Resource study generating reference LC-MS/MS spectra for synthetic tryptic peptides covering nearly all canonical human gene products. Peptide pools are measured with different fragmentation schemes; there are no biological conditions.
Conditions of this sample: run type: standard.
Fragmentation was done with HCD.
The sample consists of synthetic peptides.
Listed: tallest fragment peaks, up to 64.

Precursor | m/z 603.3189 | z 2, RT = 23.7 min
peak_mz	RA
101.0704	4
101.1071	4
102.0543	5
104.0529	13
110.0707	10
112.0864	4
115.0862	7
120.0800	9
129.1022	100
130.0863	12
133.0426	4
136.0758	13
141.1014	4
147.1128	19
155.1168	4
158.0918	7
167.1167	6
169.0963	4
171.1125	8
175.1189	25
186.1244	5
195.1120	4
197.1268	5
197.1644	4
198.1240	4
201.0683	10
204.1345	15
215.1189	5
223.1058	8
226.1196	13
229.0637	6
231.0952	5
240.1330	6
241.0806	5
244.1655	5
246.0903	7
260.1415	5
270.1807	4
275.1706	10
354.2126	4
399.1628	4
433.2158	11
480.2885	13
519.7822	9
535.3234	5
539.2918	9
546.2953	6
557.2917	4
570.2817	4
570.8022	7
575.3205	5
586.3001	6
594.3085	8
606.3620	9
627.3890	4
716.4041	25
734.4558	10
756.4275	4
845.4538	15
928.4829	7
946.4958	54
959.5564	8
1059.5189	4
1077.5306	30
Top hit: KMTEIGLSGNR
Posterior probability: 99%
Modified residues: none | Calculated monoisotopic mass: 1204.6234 Da | Share of listed intensity explained: 35% | Cleavages seen: 7 of 10 | Order not fixed by the main ion series: I5-G6, S8-N10
Peak assignments:
| m/z | ion |
|---|---|
| 101.1071 | a1 |
| 102.0543 | E immonium |
| 104.0529 | M immonium |
| 112.0864 | R-NH3 immonium |
| 158.0918 | y1-NH3 |
| 175.1189 | y1 |
| 260.1415 | b2 |
| 433.2158 | y4 |
| 546.2953 | y5 |
| 586.3001 | b5-NH3 |
| 594.3085 | parent-H2O 2+ |
| 716.4041 | y7 |
| 845.4538 | y8 |
| 928.4829 | y9-H2O |
| 946.4958 | y9 |
| 1059.5189 | y10-H2O |
| 1077.5306 | y10 |